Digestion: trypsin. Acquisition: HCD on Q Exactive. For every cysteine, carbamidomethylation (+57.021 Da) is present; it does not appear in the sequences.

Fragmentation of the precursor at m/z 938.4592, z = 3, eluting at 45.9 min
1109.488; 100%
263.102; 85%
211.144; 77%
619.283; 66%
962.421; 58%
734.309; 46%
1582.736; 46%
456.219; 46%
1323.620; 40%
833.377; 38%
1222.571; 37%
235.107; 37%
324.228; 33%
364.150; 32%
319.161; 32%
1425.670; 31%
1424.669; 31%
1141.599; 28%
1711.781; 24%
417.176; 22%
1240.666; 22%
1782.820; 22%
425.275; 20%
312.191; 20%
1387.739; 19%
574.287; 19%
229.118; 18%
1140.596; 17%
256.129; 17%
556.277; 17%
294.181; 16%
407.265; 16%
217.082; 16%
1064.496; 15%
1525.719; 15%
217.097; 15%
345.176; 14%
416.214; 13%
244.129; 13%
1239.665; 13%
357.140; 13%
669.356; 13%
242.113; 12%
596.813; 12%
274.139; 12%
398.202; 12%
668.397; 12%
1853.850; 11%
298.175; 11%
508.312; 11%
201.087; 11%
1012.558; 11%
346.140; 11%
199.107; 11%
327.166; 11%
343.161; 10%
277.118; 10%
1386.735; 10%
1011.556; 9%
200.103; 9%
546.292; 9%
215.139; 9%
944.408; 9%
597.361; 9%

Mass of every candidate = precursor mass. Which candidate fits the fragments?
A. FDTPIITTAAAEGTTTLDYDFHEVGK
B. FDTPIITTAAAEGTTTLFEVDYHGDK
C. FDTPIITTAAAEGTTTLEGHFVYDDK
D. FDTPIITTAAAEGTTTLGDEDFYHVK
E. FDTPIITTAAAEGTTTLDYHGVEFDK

The answer is B.

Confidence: confident
Marked peaks:
319.161  y3
456.219  y4
619.283  y5
734.309  y6
833.377  y7
962.421  y8
1109.488  y9
1222.571  y10
1323.620  y11
1424.669  y12
1525.719  y13
1582.736  y14
1711.781  y15
1782.820  y16
1853.850  y17
263.102  b2
364.150  b3
574.287  b5
244.129  y2-H2O
944.408  y8-H2O
346.140  b3-H2O
556.277  b5-H2O
669.356  b6-H2O
235.107  a2
546.292  a5
199.107  int TP
201.087  int AE
211.144  int PI
215.139  int IT
217.082  int DT
229.118  int EV
256.129  int TTA-H2O
274.139  int TTA
277.118  int FE
294.181  int TPI-H2O
312.191  int TPI
324.228  int PII
343.161  int AAAE
345.176  int TTAA
425.275  int TPII
597.361  int PIITTA
1425.670  y12 iso1